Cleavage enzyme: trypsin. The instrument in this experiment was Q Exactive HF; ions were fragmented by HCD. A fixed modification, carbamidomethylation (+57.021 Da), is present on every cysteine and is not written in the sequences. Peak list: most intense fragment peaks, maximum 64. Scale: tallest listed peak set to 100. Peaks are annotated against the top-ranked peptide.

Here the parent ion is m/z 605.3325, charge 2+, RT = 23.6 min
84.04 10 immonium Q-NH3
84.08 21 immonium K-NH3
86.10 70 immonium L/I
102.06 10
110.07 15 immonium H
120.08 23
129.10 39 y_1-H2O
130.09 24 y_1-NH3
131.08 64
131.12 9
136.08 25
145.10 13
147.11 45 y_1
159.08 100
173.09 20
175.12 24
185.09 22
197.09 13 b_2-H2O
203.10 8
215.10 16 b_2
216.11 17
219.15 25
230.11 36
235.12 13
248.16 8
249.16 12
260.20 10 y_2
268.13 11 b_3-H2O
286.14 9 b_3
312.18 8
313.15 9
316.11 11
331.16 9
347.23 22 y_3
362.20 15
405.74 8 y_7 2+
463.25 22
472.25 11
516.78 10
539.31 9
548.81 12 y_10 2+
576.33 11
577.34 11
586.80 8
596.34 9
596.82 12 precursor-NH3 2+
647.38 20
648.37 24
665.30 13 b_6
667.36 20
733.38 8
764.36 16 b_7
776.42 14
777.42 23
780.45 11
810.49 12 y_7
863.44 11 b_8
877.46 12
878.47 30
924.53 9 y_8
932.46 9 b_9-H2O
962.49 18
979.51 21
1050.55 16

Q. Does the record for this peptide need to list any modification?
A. Yes, the peptide has acetylation on the N-terminus.

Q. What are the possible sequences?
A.
  (ac)-ATANHQVVSLK (0.99)

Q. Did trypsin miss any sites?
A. Missed cleavages: none.

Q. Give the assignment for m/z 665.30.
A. m/z 665.30 represents b_6, namely the first 6 residues (ATANHQ), charge 1+.

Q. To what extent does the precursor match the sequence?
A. Calculation gives m/z 605.3329, hence an error of -0.7 ppm.

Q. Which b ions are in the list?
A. b2, b3, b6, b7 and b8.